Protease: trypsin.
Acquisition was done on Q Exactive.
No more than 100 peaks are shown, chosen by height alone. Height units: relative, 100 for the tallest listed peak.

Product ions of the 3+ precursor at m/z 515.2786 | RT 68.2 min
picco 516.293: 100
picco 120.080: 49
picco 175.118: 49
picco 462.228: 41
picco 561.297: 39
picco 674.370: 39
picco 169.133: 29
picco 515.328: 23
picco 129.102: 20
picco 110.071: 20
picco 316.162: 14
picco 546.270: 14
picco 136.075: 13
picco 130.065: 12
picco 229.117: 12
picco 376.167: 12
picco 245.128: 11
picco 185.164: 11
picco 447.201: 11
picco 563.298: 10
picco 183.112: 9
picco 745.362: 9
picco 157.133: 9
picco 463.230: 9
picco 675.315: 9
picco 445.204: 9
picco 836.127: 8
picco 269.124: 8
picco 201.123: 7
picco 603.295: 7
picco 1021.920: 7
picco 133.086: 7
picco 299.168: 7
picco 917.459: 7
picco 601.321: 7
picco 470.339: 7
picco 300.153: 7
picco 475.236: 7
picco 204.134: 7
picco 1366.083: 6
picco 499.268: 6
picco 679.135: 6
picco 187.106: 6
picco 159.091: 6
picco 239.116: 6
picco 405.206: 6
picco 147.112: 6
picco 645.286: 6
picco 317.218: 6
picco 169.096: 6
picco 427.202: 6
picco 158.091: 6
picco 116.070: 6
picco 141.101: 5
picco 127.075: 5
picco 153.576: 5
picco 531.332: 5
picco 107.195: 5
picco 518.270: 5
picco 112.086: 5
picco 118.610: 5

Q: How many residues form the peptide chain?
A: Length: 14 residues.

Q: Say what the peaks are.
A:
112.086 → imm R-NH3
120.080 → imm F
141.101 → a2
158.091 → y1-NH3
169.096 → b2
175.118 → y1
316.162 → b3
376.167 → int. PFM
405.206 → y3
445.204 → y4-NH3
447.201 → b4
462.228 → y4
463.230 → y4 13C
475.236 → int. PFMV
546.270 → b5
561.297 → y5
603.295 → int. PFMVQ
674.370 → y6

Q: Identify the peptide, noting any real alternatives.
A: APFMVQPVIVGTER (almost certain)